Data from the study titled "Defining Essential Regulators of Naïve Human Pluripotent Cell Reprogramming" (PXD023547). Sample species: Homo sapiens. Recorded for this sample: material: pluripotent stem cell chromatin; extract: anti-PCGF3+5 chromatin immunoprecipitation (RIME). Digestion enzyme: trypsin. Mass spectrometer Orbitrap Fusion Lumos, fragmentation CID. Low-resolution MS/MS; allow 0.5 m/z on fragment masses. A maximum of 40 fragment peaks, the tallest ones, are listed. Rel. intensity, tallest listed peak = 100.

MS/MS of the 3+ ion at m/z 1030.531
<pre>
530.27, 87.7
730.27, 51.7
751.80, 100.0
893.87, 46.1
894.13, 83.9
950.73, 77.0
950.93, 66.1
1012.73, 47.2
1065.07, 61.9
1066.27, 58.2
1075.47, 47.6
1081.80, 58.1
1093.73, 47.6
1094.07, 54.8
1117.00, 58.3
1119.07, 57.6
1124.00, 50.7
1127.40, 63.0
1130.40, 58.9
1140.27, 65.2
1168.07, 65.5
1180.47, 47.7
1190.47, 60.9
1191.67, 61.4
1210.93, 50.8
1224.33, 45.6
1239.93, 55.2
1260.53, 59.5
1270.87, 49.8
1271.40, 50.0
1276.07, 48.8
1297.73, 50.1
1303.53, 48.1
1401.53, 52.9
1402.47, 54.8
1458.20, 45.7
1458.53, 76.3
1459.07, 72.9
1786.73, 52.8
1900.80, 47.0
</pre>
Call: [+304.2071]-SVDETTQAM[+15.9949]AFDGIIFQGQSLK[+114.0317]IR
Estimated probability: 0.40
Neutral mass: 3088.571 Da
Identified fragments: 530.27 (y3) | 730.27 (y5) | 1190.47 (y9) | 1303.53 (y10) | 1012.73 (y17++) | 1127.40 (y19++) | 1786.73 (b14) | 893.87 (b14++) | 950.73 (b15++) | 1117.00 (b18++) | 1180.47 (b19++) | 1224.33 (b20++) | 1401.53 (b22++) | 1458.53 (b23++)